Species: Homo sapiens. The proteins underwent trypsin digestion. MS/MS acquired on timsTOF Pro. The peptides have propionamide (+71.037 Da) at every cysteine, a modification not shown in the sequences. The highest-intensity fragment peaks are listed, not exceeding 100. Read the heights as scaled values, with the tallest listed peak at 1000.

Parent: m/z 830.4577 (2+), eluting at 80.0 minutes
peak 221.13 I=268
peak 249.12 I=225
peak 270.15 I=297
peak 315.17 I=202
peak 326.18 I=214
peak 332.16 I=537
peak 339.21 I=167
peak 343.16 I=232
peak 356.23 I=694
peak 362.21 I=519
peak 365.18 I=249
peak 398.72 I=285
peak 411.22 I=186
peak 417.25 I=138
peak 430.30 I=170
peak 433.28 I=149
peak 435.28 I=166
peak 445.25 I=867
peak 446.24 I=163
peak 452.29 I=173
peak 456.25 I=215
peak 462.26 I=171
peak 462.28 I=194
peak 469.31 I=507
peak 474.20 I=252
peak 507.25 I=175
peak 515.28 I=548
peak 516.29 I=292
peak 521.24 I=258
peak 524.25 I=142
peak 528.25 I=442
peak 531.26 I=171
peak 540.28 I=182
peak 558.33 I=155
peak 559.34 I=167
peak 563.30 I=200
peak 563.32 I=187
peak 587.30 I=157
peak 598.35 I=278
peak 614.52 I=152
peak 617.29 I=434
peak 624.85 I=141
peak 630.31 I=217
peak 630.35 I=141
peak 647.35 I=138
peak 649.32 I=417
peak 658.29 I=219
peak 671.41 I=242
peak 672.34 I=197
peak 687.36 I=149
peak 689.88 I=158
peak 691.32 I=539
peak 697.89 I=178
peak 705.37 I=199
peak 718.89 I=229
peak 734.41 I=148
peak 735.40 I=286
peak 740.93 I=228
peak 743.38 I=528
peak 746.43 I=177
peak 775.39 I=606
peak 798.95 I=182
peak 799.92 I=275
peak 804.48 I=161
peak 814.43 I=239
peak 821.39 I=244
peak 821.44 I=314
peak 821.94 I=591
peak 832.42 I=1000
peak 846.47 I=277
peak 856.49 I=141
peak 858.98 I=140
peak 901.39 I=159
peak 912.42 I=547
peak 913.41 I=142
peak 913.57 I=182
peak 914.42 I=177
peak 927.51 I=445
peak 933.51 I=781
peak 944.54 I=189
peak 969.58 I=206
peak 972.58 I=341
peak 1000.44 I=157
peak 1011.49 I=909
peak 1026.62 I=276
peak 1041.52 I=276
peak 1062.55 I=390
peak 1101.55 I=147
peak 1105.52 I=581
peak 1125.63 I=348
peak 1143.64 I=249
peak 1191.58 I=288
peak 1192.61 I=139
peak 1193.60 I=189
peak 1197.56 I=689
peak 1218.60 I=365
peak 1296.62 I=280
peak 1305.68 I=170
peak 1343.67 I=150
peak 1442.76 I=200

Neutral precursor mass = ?
1658.901 Da [(m/z − 1.00728) × 2].

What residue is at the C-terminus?
Lysine [K].

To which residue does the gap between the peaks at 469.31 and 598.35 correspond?
The observed gap, 129.04, agrees with the residue mass of glutamate (E), 129.04.

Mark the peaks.
y4: 430.30
y5 +E: 559.34
y7 +LC: 846.47
y8 +S: 933.51
y9 +E: 1062.55
y10 +E: 1191.58
b3 +KNI: 356.23
b4 +L: 469.31
b5 +E: 598.35
b7 +ES: 814.43
b8 +L: 927.51
b9 +C: 1101.55
b11 +EL: 1343.67
b11(2+): 672.34
b12 +V: 1442.76
y10-H2O(2+): 587.30
b4-NH3: 452.29
b7-H2O(2+): 398.72
p-H2O(2+): 821.44
p-NH3(2+): 821.94

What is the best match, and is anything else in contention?
KNILEESLCELVAK (firm, 99%)
Another precursor seems to contribute: TFLVWVNEEDHLR/2 at m/z 829.42, with b2 249.12, b3 362.21, b5 647.35, b6 746.43, y7 912.42, y8 1011.49, y9 1197.56